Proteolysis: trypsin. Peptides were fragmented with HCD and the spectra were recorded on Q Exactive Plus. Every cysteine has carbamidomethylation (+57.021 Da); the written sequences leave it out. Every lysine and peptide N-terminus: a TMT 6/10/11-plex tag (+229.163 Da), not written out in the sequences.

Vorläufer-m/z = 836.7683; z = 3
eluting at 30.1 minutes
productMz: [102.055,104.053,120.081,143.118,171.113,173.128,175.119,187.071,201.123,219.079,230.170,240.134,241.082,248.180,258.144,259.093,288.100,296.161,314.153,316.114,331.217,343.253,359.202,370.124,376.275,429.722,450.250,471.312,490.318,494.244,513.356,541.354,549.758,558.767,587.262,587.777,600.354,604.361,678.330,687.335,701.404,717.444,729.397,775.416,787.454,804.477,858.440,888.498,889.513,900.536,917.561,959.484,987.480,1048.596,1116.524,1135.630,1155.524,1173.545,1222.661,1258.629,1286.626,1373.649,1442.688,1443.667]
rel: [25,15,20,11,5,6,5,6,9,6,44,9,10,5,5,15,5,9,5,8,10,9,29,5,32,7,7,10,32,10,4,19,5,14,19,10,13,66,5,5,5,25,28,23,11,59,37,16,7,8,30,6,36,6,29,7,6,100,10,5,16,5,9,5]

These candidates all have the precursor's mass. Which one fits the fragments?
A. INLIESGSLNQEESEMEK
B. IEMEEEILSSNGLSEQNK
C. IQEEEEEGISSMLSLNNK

Answer C: IQEEEEEGISSMLSLNNK. b and y ions matched: 2 for A, 3 for B and 19 for C.

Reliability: high
Peak identities: 102.055: E immonium, 104.053: M immonium, 143.118: int GI-CO, 171.113: int GI, 173.128: int IS-CO, 187.071: int EG, 201.123: int IS, 219.079: int SM, 230.170: tag ion, 240.134: int GIS-H2O, 241.082: int EE-H2O, 258.144: int GIS, 259.093: int EE, 316.114: int EEG, 343.253: b1+, 376.275: y1+, 471.312: b2+, 490.318: y2+, 600.354: b3+, 604.361: y3+, 701.404: a4+, 717.444: y4+, 729.397: b4+, 787.454: y5-NH3+, 804.477: y5+, 858.440: b5+, 900.536: y6-NH3+, 917.561: y6+, 959.484: a6+, 987.480: b6+, 1048.596: y7+, 1116.524: b7+, 1135.630: y8+, 1155.524: b8-H2O+, 1173.545: b8+, 1222.661: y9+, 1258.629: a9+, 1286.626: b9+, 1373.649: b10+, 1442.688: b11-H2O+, 1443.667: b11-NH3+